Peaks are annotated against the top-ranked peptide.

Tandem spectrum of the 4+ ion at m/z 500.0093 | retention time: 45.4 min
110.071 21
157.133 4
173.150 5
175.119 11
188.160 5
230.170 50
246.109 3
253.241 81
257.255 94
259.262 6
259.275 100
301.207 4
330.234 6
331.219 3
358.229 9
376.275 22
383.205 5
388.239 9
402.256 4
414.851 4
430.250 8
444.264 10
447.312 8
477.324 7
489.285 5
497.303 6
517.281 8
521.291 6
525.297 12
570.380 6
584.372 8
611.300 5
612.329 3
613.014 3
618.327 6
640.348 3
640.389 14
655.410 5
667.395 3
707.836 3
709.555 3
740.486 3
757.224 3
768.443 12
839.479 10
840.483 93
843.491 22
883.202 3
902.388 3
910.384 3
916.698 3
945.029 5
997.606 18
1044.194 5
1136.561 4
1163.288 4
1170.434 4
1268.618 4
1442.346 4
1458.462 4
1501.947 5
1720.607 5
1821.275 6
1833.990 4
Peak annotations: 376.275 is y_1+, 447.312 is y_2+, 584.372 is y_3+, 655.410 is y_4+, 301.207 is b_1+, 430.250 is b_2+, 517.281 is b_3+, 618.327 is b_4+, 1136.561 is y_8-NH3+, 402.256 is a_2+, 489.285 is a_3+, 110.071 is imm(H), 230.170 is tag ion
Candidate peptides:
1) [TMT6plex]-AESTPEMTEHAHAK[TMT6plex]	0.90
Share of listed intensity explained: 19%
Backbone bonds with an ion: 8 of 13
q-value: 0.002
Taxon: Mytilus galloprovincialis
Measured neutral mass: 1996.008 Da
Residues the ladder does not order: P5-H10

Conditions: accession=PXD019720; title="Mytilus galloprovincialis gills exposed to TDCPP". The specimen is from Mytilus galloprovincialis. Mediterranean mussels were exposed for 7 and 28 days to seawater (control), an acetone solvent control, or 10 µg/L of the flame retardant TDCPP, and their gill proteomes were compared. Gill protein pools from the six treatments were labelled with TMT 6-plex, with one pool per treatment in each of three multiplexed experiments. Each experiment was split into eight high-pH reversed-phase fractions. Sample details: run type: fraction series; material: gills; mixed conditions: control, solvent control (acetone) and TDCPP 10 µg/L at 7 and 28 days; extract: high pH reversed-phase peptide fraction; fraction: fraction 4. Digestion was done with trypsin. Spectrometer: LTQ Orbitrap Elite.